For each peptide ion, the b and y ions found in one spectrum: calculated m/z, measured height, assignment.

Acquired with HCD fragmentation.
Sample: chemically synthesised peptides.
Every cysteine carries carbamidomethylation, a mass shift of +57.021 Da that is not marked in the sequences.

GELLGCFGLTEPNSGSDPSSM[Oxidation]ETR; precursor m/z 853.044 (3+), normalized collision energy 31
175.119 209 (y1)
187.071 369 (b2)
276.167 195 (y2)
300.155 697 (b3)
405.209 87 (y3)
412.184 480 (y7++)
413.239 373 (b4)
469.698 49 (y8++)
470.261 103 (b5)
552.245 92 (y4)
639.277 84 (y5)
642.262 11 (y12++)
690.788 385 (y13++)
726.309 154 (y6)
755.310 19 (y14++)
823.361 999 (y7)
834.381 58 (b8)
938.388 145 (y8)
964.421 8 (y18++)
1025.420 69 (y9)
1048.513 12 (b10)
1082.442 257 (y10)
1169.474 141 (y11)
1283.517 20 (y12)
1380.570 131 (y13)
1509.612 13 (y14)
1610.660 15 (y15)

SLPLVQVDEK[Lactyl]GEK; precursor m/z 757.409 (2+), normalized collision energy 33
147.113 78 (y1)
201.123 145 (b2)
298.176 173 (b3)
333.177 134 (y3)
411.260 93 (b4)
533.293 210 (y4)
657.351 526 (y11++)
662.336 216 (y5)
777.362 481 (y6)
876.431 585 (y7)
1004.490 756 (y8)
1103.558 999 (y9)
1216.642 282 (y10)
1313.695 329 (y11)

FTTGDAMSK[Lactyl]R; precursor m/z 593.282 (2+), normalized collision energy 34
175.119 112 (y1)
249.123 156 (b2)
332.676 4 (y5++)
375.235 43 (y2)
390.189 4 (y6++)
462.267 247 (y3)
469.224 16 (y8++)
522.219 7 (b5)
593.257 9 (b6)
593.308 304 (y4)
664.345 560 (y5)
779.372 264 (y6)
836.393 592 (y7)
937.441 999 (y8)
1038.488 190 (y9)

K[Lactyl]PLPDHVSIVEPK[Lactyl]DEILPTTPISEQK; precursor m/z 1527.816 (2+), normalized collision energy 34
147.113 54 (y1)
275.171 108 (y2)
298.176 253 (b2)
411.260 306 (b3)
491.246 447 (y4)
623.340 75 (b5)
701.383 980 (y6)
760.399 178 (b6)
802.430 187 (y7)
859.467 332 (b7)
946.499 117 (b8)
1000.531 999 (y9)
1059.583 232 (b9)
1113.615 165 (y10)
1158.652 292 (b10)
1226.699 70 (y11)
1287.694 421 (b11)
1767.938 62 (y15)

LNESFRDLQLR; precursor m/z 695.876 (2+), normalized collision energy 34
175.119 675 (y1)
228.134 120 (b2)
288.203 33 (y2)
357.177 27 (b3)
374.193 15 (b6++)
416.262 999 (y3)
644.373 114 (y5)
747.378 102 (b6)
975.489 612 (b8)
1216.632 63 (b10)

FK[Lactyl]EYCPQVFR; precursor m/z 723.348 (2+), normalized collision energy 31
175.119 579 (y1)
322.187 406 (y2)
323.687 20 (y5++)
348.192 999 (b2)
400.668 29 (b5++)
421.256 77 (y3)
477.234 607 (b3)
549.314 19 (y4)
640.298 175 (b4)
646.367 757 (y5)
649.814 11 (y9++)
806.398 21 (y6)

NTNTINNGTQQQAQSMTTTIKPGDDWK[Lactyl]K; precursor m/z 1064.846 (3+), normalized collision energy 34
147.113 155 (y1)
216.098 554 (b2)
330.141 139 (b3)
347.229 221 (y2)
431.188 217 (b4)
648.335 155 (y4)
840.419 133 (y14++)
917.436 999 (y7)
1045.531 443 (y8)
1259.663 137 (y10)
1461.758 168 (y12)

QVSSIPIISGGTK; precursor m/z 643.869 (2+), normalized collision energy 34
147.113 72 (y1)
228.134 107 (b2)
248.160 15 (y2)
305.182 25 (y3)
315.166 40 (b3)
362.203 84 (y4)
386.732 46 (y8++)
402.198 22 (b4)
449.235 225 (y5)
515.282 10 (b5)
562.320 176 (y6)
675.404 32 (y7)
772.456 999 (y8)
885.540 46 (y9)
1059.604 394 (y11)
1158.673 28 (y12)

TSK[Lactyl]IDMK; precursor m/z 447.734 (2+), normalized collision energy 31
147.113 999 (y1)
189.087 260 (b2)
278.153 758 (y2)
309.161 34 (b5++)
353.694 83 (y5++)
389.203 141 (b3)
393.180 330 (y3)
397.210 49 (y6++)
506.264 328 (y4)
617.314 116 (b5)
706.380 471 (y5)
748.355 23 (b6)
793.412 512 (y6)

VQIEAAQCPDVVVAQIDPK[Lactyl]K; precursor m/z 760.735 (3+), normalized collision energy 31
147.113 532 (y1)
228.134 419 (b2)
341.218 150 (b3)
347.229 198 (y2)
436.248 56 (y7++)
444.282 999 (y3)
470.261 108 (b4)
541.298 306 (b5)
559.309 305 (y4)
612.335 27 (b6)
672.393 71 (y5)
690.890 26 (y12++)
740.394 170 (b7)
770.906 252 (y13++)
800.451 122 (y6)
834.935 32 (y14++)
871.488 305 (y7)
905.972 13 (y16++)
970.557 399 (y8)
1027.035 72 (y18++)
1069.625 218 (y9)
1310.641 10 (b12)
1380.773 157 (y12)

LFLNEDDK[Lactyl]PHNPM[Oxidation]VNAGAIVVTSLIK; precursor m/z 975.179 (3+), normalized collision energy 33
147.113 197 (y1)
260.197 115 (y2)
261.160 999 (b2)
373.281 61 (y3)
374.244 88 (b3)
460.313 110 (y4)
488.287 30 (b4)
561.361 195 (y5)
617.329 40 (b5)
660.429 157 (y6)
759.497 230 (y7)
764.942 68 (y15++)
872.582 150 (y8)
890.493 60 (y17++)
939.019 254 (y18++)
943.619 61 (y9)
1000.640 294 (y10)
1026.478 35 (b18++)
1039.077 50 (y19++)
1071.677 141 (y11)
1096.591 85 (y20++)
1154.104 73 (y21++)
1185.720 251 (y12)
1218.626 111 (y22++)
1275.647 174 (y23++)
1276.129 170 (b23++)
1281.611 39 (b10)
1284.789 91 (y13)
1332.189 64 (y24++)
1332.671 156 (b24++)
1395.654 36 (b11)
1528.877 214 (y15)
1642.920 55 (y16)